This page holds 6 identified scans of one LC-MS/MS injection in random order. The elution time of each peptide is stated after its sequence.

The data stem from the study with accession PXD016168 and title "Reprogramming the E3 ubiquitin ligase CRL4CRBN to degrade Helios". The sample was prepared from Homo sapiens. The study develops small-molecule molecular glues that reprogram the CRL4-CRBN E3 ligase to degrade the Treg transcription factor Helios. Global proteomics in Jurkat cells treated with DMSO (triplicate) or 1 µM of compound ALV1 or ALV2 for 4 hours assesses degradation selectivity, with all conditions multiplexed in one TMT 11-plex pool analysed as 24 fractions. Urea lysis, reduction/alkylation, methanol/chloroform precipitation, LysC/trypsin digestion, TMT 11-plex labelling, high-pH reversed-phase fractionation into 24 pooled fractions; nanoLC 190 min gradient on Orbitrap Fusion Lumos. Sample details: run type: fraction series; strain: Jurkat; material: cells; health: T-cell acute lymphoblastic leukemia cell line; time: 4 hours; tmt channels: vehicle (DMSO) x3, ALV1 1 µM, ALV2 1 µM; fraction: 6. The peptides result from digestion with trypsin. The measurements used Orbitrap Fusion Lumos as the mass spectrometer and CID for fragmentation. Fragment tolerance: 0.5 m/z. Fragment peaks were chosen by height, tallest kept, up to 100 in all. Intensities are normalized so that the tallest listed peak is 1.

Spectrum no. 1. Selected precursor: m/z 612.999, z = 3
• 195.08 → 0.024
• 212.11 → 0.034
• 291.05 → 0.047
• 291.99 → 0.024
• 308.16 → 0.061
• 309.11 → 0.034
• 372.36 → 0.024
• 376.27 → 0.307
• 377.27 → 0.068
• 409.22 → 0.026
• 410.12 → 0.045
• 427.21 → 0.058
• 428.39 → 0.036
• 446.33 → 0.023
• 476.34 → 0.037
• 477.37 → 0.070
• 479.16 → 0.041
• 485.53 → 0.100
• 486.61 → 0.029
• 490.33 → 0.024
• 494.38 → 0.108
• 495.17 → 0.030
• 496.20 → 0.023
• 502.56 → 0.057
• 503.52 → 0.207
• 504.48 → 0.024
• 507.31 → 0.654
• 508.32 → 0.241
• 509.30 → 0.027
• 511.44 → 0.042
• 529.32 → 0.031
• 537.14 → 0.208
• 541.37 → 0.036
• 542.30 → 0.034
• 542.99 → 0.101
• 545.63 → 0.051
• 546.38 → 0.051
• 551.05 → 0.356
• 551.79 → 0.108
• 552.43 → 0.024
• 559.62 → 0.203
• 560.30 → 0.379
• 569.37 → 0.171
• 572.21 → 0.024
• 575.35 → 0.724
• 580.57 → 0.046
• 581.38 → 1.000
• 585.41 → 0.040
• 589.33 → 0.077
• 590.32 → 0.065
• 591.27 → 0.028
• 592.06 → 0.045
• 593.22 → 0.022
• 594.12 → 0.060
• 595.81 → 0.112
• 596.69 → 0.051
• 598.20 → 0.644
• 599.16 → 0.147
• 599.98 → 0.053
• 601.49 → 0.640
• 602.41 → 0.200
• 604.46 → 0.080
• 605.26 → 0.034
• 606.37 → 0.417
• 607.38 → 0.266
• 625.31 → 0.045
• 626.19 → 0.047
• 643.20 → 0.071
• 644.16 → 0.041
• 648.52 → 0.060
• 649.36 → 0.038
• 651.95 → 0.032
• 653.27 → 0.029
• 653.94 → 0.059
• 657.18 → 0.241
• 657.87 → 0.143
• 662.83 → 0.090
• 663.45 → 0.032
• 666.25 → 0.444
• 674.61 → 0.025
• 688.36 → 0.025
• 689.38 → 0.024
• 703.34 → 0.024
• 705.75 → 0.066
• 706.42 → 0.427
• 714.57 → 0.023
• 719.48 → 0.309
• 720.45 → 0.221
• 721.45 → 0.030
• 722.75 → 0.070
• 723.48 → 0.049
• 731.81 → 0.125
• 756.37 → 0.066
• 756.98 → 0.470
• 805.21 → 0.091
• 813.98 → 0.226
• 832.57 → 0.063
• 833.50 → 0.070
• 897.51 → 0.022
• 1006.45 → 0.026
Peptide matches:
1. NPNTSEPQHLLVMK(+229.16): 0.99
Fragment annotation:
y1: 376.27
y2: 507.31
y3: 606.37
y4: 719.48
y5: 832.57
y6^2: 485.53
y8^2: 598.20
y9^2: 662.83
y12^3: 542.99
y13^3: 575.35
b2: 212.11
b4: 427.21
b6: 643.20
b9^2: 503.52
b10^2: 559.62
b12^2: 666.25
b13^2: 731.81
b9-H2O^2: 494.38
b10-H2O^2: 551.05
b12-H2O^2 or b12-NH3^2: 657.18
y1 isotope: 377.27
y2 isotope: 508.32
tR = 55.3 min

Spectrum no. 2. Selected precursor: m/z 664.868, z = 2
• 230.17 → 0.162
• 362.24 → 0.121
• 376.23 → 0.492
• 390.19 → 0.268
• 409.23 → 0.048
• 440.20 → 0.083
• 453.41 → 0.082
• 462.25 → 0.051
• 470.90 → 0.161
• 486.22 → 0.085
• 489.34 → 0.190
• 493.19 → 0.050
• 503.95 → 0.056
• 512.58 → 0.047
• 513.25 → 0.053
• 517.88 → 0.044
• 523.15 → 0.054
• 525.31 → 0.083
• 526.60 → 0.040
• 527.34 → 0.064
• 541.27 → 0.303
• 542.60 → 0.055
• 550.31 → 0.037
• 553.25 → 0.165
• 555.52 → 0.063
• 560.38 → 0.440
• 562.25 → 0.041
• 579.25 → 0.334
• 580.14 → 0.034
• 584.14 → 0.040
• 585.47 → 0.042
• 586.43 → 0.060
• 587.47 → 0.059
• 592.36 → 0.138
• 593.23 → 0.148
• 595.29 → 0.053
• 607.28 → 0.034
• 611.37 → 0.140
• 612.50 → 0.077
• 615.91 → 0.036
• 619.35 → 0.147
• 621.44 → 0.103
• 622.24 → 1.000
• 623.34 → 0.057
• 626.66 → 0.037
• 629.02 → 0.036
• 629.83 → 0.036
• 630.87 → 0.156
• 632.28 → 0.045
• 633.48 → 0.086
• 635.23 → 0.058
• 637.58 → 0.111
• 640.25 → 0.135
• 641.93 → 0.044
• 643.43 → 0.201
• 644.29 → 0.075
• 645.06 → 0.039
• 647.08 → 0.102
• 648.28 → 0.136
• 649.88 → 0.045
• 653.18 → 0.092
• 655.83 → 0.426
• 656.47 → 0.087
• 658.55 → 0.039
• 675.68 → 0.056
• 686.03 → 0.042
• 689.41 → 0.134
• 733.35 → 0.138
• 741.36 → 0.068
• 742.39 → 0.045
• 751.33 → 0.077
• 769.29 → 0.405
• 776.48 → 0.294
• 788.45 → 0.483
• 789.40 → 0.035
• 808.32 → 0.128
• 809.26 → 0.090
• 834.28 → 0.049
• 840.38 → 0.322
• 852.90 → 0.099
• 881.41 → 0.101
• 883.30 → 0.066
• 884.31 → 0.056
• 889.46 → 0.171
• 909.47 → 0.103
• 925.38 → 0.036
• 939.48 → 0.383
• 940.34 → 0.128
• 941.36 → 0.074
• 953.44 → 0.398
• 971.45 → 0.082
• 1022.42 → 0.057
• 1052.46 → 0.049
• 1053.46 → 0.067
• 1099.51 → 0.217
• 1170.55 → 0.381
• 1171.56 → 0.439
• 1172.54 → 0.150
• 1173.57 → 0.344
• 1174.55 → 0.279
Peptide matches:
1. (+229.16)-C(+57.02)YSEAIK(+229.16): 0.99
Fragment annotation:
y1: 376.23
y2: 489.34
y3: 560.38
y4: 689.41
y5: 776.48
y6: 939.48
b1: 390.19
b2: 553.25
b3: 640.25
b4: 769.29
b5: 840.38
b6: 953.44
b3-H2O: 622.24
b4-H2O: 751.33
a1: 362.24
a2: 525.31
a4: 741.36
precursor-H2O^2: 655.83
b3-H2O isotope: 623.34
y6 isotope: 940.34
tR = 37.9 min

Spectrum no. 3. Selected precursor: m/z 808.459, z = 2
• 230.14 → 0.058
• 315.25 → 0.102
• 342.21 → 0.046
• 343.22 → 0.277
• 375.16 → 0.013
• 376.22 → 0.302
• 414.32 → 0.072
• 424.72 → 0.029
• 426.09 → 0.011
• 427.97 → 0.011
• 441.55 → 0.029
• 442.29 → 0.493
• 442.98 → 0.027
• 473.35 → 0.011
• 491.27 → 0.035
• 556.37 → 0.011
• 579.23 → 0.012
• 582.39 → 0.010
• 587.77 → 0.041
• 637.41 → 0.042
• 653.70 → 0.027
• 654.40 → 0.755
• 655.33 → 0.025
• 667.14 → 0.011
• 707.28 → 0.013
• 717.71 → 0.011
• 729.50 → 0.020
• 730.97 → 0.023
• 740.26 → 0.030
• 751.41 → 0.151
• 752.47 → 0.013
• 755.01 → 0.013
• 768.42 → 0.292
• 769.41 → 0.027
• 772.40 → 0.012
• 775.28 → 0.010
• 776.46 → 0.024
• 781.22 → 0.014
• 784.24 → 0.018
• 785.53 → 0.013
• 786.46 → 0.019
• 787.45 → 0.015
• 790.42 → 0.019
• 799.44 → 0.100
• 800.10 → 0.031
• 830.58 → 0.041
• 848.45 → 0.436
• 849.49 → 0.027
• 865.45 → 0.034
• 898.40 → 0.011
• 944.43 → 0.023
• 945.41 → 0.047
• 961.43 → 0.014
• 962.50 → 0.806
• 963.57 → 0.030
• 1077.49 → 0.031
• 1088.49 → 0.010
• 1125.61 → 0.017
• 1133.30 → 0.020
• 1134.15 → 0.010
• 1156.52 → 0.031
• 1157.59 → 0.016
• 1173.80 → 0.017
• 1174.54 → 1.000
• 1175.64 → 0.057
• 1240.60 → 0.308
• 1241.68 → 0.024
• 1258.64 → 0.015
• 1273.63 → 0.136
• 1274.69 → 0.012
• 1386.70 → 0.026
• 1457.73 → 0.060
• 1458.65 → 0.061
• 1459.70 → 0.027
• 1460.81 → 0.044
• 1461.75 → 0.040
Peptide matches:
1. (+229.16)-IVPDNPPYDK(+229.16): 0.99
Fragment annotation:
y1: 376.22
y2: 491.27
y4: 751.41
y5: 848.45
y5^2: 424.72
y6: 962.50
y7: 1077.49
y8: 1174.54
y8^2: 587.77
y9: 1273.63
b1: 343.22
b2: 442.29
b5: 768.42
b6: 865.45
b8: 1125.61
b9: 1240.60
y5-H2O: 830.58
y8-H2O: 1156.52
a1: 315.25
a2: 414.32
b4 or y3: 654.40
precursor-H2O^2: 799.44
y4 isotope: 752.47
b5 isotope: 769.41
y5 isotope: 849.49
y6 isotope: 963.57
y8 isotope: 1175.64
b9 isotope: 1241.68
y9 isotope: 1274.69
tR = 74.0 min

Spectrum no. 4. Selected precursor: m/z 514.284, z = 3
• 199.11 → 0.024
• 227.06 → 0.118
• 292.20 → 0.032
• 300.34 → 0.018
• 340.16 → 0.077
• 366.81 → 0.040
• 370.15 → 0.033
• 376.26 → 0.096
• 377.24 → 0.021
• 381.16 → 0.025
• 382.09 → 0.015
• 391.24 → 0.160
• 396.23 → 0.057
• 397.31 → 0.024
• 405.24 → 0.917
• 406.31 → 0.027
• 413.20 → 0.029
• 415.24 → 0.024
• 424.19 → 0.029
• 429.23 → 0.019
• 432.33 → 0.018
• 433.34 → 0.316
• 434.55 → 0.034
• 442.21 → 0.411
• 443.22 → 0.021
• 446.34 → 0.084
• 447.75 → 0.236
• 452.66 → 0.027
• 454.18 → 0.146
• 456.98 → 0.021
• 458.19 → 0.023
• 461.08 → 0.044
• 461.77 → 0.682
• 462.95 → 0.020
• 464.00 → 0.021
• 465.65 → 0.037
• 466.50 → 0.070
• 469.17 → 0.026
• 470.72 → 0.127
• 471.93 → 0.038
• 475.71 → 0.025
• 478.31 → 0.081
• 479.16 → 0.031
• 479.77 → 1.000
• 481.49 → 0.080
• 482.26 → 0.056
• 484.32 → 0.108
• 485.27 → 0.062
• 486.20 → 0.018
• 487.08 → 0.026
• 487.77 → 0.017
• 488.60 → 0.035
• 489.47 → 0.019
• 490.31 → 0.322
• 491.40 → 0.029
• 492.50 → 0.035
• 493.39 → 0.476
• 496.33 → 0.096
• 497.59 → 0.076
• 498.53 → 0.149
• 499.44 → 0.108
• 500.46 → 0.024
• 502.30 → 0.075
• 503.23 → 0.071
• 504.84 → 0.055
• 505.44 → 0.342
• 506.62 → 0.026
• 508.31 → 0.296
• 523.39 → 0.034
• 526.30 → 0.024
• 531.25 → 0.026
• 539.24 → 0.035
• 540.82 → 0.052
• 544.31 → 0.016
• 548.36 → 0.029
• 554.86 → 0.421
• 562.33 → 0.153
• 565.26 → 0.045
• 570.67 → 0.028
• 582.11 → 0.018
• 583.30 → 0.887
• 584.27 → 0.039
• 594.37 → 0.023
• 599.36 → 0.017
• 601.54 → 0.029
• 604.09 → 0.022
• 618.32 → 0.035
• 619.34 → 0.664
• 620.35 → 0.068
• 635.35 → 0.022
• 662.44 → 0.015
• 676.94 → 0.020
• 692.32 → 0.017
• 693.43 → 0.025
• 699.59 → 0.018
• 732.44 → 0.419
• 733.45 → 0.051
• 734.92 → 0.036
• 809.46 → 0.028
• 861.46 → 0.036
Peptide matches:
1. (+229.16)-TDHPEIGEGK(+229.16): 0.99
Fragment annotation:
y1: 376.26
y2: 433.34
y3: 562.33
y4: 619.34
y5: 732.44
y6: 861.46
y7^2: 479.77
b2: 446.34
b5: 809.46
b5^2: 405.24
b6^2: 461.77
b7^2: 490.31
b8^2: 554.86
y7-H2O^2: 470.72
b3-H2O: 565.26
b3 or b9^2: 583.30
precursor-H2O^3: 508.31
y1 isotope: 377.24
y4 isotope: 620.35
y5 isotope: 733.45
tR = 20.1 min

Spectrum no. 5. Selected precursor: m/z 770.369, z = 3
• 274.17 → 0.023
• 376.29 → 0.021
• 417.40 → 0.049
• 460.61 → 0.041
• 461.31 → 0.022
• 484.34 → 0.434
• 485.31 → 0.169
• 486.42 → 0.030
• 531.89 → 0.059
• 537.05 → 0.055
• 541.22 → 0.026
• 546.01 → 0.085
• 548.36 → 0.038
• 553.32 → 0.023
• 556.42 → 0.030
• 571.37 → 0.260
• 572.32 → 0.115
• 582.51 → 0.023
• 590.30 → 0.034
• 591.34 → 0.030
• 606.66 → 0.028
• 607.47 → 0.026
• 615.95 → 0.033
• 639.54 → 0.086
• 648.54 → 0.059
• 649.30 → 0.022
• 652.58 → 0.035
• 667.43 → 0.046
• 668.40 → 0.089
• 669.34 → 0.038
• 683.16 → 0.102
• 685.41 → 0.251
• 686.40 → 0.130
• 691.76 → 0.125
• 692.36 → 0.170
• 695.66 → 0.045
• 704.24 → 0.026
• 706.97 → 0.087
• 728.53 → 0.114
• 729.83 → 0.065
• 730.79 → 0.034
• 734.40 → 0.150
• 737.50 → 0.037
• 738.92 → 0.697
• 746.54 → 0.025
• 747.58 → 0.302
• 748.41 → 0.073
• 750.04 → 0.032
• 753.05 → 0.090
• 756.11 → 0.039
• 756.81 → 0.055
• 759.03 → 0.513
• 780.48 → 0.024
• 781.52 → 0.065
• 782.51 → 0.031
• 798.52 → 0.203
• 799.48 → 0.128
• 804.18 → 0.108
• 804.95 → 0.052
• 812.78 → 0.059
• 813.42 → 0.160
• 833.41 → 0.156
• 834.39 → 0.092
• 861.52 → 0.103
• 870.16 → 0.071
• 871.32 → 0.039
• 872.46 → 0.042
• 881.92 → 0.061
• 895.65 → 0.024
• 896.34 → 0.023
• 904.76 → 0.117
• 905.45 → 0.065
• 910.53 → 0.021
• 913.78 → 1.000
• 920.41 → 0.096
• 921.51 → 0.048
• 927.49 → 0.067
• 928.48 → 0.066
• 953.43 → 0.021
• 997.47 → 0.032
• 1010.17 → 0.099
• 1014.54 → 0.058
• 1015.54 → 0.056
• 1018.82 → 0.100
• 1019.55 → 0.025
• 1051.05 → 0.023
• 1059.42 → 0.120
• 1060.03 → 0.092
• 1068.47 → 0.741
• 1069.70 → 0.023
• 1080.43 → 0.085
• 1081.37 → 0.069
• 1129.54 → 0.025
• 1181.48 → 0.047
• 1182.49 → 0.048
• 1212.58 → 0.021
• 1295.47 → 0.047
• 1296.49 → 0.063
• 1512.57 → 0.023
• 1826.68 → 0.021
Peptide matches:
1. (+229.16)-GSTDNESC(+57.02)TNSELNSPLVR: 0.99
Fragment annotation:
y2: 274.17
y4: 484.34
y5: 571.37
y6: 685.41
y7: 798.52
y8: 927.49
y9: 1014.54
y13^2: 738.92
b4: 590.30
b5: 704.24
b6: 833.41
b7: 920.41
b8: 1080.43
b9: 1181.48
b10: 1295.47
b11^2: 691.76
b15^2: 913.78
b17^2: 1018.82
b18^2: 1068.47
y5-H2O: 553.32
y6-H2O: 667.43
y6-NH3: 668.40
y7-H2O: 780.48
y7-NH3: 781.52
y8-NH3: 910.53
b10-H2O^2: 639.54
b12-H2O^2: 747.58
y4 isotope: 485.31
y6-NH3 isotope: 669.34
y6 isotope: 686.40
y7-NH3 isotope: 782.51
y7 isotope: 799.48
b6 isotope: 834.39
b7 isotope: 921.51
b8 isotope: 1081.37
tR = 44.2 min

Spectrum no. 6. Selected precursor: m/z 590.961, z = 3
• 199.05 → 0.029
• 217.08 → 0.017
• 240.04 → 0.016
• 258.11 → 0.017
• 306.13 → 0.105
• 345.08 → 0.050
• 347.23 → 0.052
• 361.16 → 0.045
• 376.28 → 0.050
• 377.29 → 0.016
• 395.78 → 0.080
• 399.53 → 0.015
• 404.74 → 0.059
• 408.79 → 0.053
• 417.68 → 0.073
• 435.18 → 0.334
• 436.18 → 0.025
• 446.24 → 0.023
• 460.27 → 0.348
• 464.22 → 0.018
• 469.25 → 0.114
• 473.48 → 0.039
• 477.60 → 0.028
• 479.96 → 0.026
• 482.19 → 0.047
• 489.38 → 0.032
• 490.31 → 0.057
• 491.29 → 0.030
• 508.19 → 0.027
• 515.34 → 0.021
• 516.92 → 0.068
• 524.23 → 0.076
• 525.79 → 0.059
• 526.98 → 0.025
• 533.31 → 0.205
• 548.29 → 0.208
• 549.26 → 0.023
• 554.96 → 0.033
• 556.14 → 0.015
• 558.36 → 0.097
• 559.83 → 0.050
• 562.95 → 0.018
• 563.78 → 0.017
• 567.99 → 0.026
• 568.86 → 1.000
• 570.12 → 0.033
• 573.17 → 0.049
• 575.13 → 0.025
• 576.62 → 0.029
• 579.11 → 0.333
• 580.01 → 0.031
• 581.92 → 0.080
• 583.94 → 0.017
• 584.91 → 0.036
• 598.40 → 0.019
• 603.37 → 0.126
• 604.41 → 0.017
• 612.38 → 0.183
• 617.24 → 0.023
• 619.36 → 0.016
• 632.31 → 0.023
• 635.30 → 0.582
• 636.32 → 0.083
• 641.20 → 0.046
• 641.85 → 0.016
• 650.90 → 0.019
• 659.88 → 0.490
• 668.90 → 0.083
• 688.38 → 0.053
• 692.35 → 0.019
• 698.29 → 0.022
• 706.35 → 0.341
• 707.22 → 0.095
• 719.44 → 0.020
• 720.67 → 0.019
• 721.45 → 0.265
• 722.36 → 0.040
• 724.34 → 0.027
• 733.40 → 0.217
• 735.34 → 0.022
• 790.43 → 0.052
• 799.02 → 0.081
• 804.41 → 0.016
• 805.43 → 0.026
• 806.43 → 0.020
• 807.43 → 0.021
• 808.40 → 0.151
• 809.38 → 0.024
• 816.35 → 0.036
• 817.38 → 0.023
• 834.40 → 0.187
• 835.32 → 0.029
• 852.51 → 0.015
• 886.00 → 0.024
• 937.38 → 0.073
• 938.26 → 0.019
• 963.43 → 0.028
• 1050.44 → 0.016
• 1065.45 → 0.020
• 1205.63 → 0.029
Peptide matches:
1. (+229.16)-AAWYSEQASIEMR: 0.99
Fragment annotation:
y2: 306.13
y3: 435.18
y4: 548.29
y5: 635.30
y6: 706.35
y7: 834.40
y7^2: 417.68
y8: 963.43
y8^2: 482.19
y9: 1050.44
y9^2: 525.79
b3: 558.36
b4: 721.45
b5: 808.40
b6: 937.38
b6^2: 469.25
b7: 1065.45
b7^2: 533.31
b8^2: 568.86
b9^2: 612.38
b10^2: 668.90
b11^2: 733.40
b12^2: 799.02
y6-H2O: 688.38
y7-H2O: 816.35
b6-H2O^2: 460.27
b9-H2O^2: 603.37
b10-H2O^2: 659.88
y3 isotope: 436.18
y4 isotope: 549.26
y5 isotope: 636.32
y6 isotope: 707.22
b4 isotope: 722.36
b5 isotope: 809.38
y7 isotope: 835.32
b6 isotope: 938.26
tR = 89.1 min